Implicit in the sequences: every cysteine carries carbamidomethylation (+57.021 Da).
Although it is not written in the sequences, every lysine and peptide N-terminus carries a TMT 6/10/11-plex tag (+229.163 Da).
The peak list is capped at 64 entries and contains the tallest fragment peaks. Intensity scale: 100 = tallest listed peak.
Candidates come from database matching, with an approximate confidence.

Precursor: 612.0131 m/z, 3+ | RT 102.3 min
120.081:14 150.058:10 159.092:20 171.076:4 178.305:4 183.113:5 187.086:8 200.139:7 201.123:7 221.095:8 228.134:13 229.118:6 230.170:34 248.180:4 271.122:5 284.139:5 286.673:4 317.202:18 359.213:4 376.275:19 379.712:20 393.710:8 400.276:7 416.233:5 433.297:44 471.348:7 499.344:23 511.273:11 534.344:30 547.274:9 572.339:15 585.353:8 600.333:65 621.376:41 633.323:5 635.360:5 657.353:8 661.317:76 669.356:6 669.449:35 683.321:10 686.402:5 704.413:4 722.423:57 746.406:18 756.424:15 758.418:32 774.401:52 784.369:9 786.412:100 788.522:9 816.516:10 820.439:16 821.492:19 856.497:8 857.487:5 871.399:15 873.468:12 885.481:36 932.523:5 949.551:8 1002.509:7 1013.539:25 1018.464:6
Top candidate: SPWWVQVTSTGK, 0.99
Formula: C80[13C]8H134N18[15N]2O22; Backbone bonds with an ion: 10 of 11; Species: Mus musculus; Stretches of unproven order: P2-W3
Interpreted peaks:
y1	376.275
y2	433.297
y3	534.344
y4	621.376
y5	722.423
y6	821.492
y7	949.551
b1	317.202
b3	600.333
b4	786.412
b5	885.481
b6	1013.539
y5-H2O	704.413
y7-NH3	932.523
a3	572.339
a4	758.418
a5	857.487
internal VT-H2O	183.113
internal VQ-CO	200.139
internal VT	201.123
internal VQ	228.134
internal PW	284.139
imm. W	159.092
whole tag	230.170

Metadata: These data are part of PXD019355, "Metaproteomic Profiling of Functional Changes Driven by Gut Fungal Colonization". The sample was obtained from Mus musculus. Sample conditions: material: jejunal tissue. Digestion: trypsin. These are HCD spectra acquired on Orbitrap Fusion Lumos.